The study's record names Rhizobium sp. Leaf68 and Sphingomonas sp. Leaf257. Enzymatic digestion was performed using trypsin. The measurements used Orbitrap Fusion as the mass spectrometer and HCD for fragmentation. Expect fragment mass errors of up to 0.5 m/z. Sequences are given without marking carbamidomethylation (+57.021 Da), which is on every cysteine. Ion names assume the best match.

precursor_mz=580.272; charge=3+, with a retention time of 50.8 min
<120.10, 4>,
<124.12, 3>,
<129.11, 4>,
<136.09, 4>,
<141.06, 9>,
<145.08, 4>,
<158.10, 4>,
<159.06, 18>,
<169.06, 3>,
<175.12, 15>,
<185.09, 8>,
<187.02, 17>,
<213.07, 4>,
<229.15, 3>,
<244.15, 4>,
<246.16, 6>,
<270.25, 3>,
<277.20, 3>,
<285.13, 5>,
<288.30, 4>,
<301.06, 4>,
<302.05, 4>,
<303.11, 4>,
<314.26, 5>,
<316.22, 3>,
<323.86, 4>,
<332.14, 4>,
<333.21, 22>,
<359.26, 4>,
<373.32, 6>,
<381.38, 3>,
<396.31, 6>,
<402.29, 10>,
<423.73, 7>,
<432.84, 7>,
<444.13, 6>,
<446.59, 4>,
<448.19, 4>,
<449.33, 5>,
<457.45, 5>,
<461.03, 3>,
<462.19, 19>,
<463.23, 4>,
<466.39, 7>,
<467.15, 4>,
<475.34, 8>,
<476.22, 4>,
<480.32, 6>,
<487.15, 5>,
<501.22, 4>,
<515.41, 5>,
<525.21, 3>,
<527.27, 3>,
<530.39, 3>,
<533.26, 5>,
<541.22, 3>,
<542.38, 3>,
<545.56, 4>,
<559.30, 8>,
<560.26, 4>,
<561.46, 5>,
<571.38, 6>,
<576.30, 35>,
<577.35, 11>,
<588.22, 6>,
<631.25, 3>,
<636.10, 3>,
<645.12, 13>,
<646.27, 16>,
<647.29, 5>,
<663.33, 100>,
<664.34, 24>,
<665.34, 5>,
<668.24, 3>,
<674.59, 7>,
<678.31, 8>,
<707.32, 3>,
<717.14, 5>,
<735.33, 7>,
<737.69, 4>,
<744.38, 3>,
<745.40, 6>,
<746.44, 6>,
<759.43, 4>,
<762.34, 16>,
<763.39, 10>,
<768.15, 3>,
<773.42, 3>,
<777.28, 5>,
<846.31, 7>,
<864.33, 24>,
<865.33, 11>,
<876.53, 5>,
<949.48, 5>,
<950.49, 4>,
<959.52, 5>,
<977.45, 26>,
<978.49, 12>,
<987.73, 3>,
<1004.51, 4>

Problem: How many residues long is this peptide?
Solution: Residue count: 15.

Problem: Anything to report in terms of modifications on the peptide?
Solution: No reportable modification.

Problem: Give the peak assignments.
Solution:
m/z 120.10: imm. F
m/z 136.09: imm. Y
m/z 159.06: a2
m/z 169.06: b2-H2O
m/z 175.12: y1
m/z 187.02: b2
m/z 246.16: y2
m/z 333.21: y3
m/z 462.19: y4
m/z 463.23: y4 isotope
m/z 559.30: y5-NH3
m/z 576.30: y5
m/z 577.35: y5 isotope
m/z 588.22: b5
m/z 645.12: y11++
m/z 646.27: y6-NH3
m/z 647.29: y6-NH3 isotope
m/z 663.33: y6
m/z 664.34: y6 isotope
m/z 735.33: b6
m/z 762.34: y7
m/z 763.39: y7 isotope
m/z 864.33: b7
m/z 865.33: b7 isotope
m/z 977.45: b8
m/z 978.49: b8 isotope
m/z 1004.51: y9

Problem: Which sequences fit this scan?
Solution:
- GETYHFEIVSNESAR [99%]